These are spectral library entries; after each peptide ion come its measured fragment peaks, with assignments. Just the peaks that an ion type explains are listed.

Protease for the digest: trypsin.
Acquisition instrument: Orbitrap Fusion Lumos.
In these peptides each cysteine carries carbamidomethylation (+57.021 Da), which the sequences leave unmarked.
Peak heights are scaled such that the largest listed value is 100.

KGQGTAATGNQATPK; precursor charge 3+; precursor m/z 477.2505
101.071, int 8 = Q immonium
129.102, int 30 = y1-18
130.086, int 7 = y1-17
147.112, int 14 = y1
226.155, int 13 = y2-18
227.623, int 9 = b5-18^2+
243.109, int 10 = int NQ
244.165, int 100 = y2
300.131, int 8 = int GNQ
345.212, int 35 = y3
349.186, int 8 = b8-18^2+
398.238, int 27 = y4-18
416.252, int 18 = y4
454.241, int 13 = b5-18
472.250, int 15 = b5
525.278, int 17 = b6-18
526.268, int 8 = b6-17
527.281, int 12 = y5-17
543.290, int 90 = b6
596.315, int 16 = b7-18
597.303, int 8 = b7-17
614.324, int 58 = b7
658.348, int 29 = y6
697.366, int 8 = b8-18
715.371, int 69 = b8
772.400, int 13 = b9
799.398, int 13 = y8-17
816.426, int 28 = y8
868.430, int 26 = b10-18
887.460, int 7 = y9
996.489, int 18 = b11-18
Confidence: almost certain, 99%